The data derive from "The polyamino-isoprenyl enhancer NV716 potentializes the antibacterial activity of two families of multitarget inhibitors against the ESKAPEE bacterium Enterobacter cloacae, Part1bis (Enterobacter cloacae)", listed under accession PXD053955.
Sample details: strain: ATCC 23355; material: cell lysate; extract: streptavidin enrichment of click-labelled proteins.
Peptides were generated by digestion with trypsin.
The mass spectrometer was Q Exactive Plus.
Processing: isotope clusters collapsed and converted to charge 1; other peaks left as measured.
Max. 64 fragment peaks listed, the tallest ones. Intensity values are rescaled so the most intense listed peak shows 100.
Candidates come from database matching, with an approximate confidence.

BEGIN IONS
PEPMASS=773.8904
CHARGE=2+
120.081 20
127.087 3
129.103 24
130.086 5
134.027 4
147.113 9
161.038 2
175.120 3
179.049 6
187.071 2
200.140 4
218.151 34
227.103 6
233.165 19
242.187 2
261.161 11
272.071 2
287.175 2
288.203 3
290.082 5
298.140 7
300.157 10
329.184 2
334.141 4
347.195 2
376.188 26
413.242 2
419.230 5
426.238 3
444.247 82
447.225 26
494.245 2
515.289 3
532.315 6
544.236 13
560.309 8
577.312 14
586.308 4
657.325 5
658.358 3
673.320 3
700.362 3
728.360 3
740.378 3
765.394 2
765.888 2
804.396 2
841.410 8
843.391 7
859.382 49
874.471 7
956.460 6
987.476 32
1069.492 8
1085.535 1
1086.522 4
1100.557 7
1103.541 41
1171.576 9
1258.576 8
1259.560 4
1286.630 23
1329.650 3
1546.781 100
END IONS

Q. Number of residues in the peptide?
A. 14 residues.

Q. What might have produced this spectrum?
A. FLDALKGENDPEAK
Confidence: 99%

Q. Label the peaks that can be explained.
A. y_1 at 147.11, y_2 at 218.15, y_3 at 347.20, y_4 at 444.25, y_6 at 673.32, y_8 at 859.38, y_9 at 987.48, y_9++ at 494.25, y_10 at 1100.56, y_11++ at 586.31, y_12 at 1286.63, y_13++ at 700.36, b_2 at 261.16, b_3 at 376.19, b_4 at 447.23, b_5 at 560.31, b_8 at 874.47, b_10 at 1103.54, b_12 at 1329.65, y_1-H2O at 129.10, y_1-NH3 at 130.09, y_2-H2O at 200.14, y_3-H2O at 329.18, y_4-H2O at 426.24, b_10-H2O at 1085.54, b_10-NH3 at 1086.52, a_2 at 233.17, a_4 at 419.23, a_5 at 532.32, precursor at 1546.78, int. DA at 187.07, int. PE at 227.10, int. LK at 242.19, int. PEA at 298.14, int. LDA at 300.16, int. LDAL at 413.24, imm F at 120.08

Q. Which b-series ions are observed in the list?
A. b2, b3, b4, b5, b8, b10 and b12.

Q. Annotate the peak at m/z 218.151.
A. Peak at m/z 218.151, assigned y_2: the last 2 residues (AK), charge 1+.

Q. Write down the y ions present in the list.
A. y1, y2, y3, y4, y6, y8, y9, y10, y11, y12 and y13.

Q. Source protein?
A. GMP synthase [glutamine-hydrolyzing] (guaA, A0A411IPQ4), residues 294 to 307 (shared; other genes: 1).